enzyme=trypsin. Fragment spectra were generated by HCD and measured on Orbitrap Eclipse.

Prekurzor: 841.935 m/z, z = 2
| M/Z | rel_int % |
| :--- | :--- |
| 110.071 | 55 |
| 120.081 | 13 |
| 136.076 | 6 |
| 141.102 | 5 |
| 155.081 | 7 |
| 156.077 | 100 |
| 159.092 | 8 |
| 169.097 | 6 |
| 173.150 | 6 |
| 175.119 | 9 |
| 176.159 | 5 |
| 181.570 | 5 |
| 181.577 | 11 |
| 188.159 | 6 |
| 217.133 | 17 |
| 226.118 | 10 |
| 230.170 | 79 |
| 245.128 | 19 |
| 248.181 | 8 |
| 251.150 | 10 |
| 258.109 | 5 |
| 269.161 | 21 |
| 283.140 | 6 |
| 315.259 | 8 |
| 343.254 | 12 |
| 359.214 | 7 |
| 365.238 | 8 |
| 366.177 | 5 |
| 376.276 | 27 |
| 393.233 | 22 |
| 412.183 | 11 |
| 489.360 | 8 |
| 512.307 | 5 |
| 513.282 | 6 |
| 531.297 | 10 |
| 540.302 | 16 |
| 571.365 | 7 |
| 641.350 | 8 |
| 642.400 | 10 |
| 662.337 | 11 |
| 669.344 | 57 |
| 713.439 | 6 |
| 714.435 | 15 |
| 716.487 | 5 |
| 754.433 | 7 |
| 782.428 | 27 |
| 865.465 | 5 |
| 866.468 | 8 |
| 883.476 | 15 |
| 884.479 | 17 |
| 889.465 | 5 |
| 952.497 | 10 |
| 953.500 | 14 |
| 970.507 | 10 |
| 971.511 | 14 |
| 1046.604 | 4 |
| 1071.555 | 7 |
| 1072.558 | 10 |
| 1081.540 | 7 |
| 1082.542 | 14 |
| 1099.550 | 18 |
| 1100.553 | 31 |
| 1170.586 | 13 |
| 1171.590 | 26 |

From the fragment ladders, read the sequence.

The precursor at m/z 841.935, charge 2+, has a neutral mass of 1681.855 Da.

The y ions, taken from the C-terminus, build up from water plus a proton (19.018):
y1 156.077: +137.059 = H
y2 269.161: +113.084 = L/I
y4 513.282: +244.121 = a gap that may be F + P, or L/I + M (this step gives no order)
From the last y ion up to MH+: 1169.58 = a stretch that the mass alone does not identify

b ladder from the N-terminus, baseline proton = 1.007:
b1 393.233: +392.226 = Y with the terminal +229.16
b2 540.302: +147.069 = F
b3 669.344: +129.042 = E
b4 782.428: +113.084 = L/I
b5 883.476: +101.048 = T
b6 970.507: +87.031 = S
b7 1099.550: +129.043 = E
b8 1170.586: +71.036 = A

Reading, N- to C-terminus: (+229.16)-YFELTSEA<gap 244.121>LH (unresolved stretches are given as masses). Leu and Ile weigh the same, so both are written L.

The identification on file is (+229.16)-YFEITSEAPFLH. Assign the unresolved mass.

244.121 Da is PF, whose residues add up to 244.121.
Total: 1681.855 Da calculated, 1681.855 Da from the precursor.

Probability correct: 99%
Identified fragments: 156.08: y1 | 269.16: y2 | 513.28: y4 | 393.23: b1 | 540.30: b2 | 669.34: b3 | 782.43: b4 | 883.48: b5 | 970.51: b6 | 1099.55: b7 | 1170.59: b8 | 251.15: y2-H2O | 865.47: b5-H2O | 952.50: b6-H2O | 1081.54: b7-H2O | 365.24: a1 | 512.31: a2 | 641.35: a3 | 754.43: a4 | 1071.56: a7 | 141.10: int(AP-CO) | 169.10: int(AP) | 217.13: int(PF-CO) | 245.13: int(PF) | 110.07: H immonium | 120.08: F immonium | 136.08: Y immonium | 230.17: cleaved tag | 884.48: b5 13C